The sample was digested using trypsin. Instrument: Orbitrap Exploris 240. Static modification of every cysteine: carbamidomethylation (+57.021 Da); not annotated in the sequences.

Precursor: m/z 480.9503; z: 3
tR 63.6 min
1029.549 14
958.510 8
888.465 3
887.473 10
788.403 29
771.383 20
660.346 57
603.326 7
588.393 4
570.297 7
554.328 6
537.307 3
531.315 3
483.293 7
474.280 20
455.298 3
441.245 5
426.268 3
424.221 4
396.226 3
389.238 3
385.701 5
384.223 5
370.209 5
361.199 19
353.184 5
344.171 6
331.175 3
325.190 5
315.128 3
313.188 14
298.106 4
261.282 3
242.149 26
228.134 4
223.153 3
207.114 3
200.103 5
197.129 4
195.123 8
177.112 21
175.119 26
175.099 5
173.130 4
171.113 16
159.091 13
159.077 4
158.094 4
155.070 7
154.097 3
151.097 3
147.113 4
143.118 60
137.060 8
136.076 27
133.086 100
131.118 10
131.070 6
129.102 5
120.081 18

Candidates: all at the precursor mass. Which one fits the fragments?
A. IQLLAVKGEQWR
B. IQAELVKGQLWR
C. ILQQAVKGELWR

C. Series b and y, matched ions: 3 for A, 5 for B and 7 for C.

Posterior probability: 99%
Fragment matches:
ion	m/z
y1-NH3	158.094
imm(W)	159.091
y1	175.119
y2-NH3	344.171
y2	361.199
int LQQ	370.209
int LQQA	441.245
a4	455.298
y3	474.280
b4	483.293
b5-NH3	537.307
b5	554.328
y4	603.326
y5	660.346